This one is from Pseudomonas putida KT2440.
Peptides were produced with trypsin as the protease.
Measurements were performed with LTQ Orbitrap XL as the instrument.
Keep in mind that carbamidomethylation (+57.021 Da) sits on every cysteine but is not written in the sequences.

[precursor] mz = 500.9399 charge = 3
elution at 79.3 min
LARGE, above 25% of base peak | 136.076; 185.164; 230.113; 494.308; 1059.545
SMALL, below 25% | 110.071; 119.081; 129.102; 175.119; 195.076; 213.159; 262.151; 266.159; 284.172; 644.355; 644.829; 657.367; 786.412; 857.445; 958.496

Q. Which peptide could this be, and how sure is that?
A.
#1 VITQTTAEYPLHK - very high, 99%

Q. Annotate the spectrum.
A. y2 (284.172) | y4 (494.308) | y5 (657.367) | y6 (786.412) | y7 (857.445) | y8 (958.496) | y9 (1059.545) | y11^2 (644.829) | b2 (213.159) | b6 (644.355) | y1-H2O (129.102) | y2-H2O (266.159) | a2 (185.164) | internal TQ (230.113) | imm. H (110.071) | imm. Y (136.076)

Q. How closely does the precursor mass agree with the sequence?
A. Calculation gives m/z 500.9401, hence an error of -0.3 ppm.

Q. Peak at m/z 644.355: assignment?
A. The identity of the m/z 644.355 peak is b6: the first 6 residues (VITQTT), charge 1+.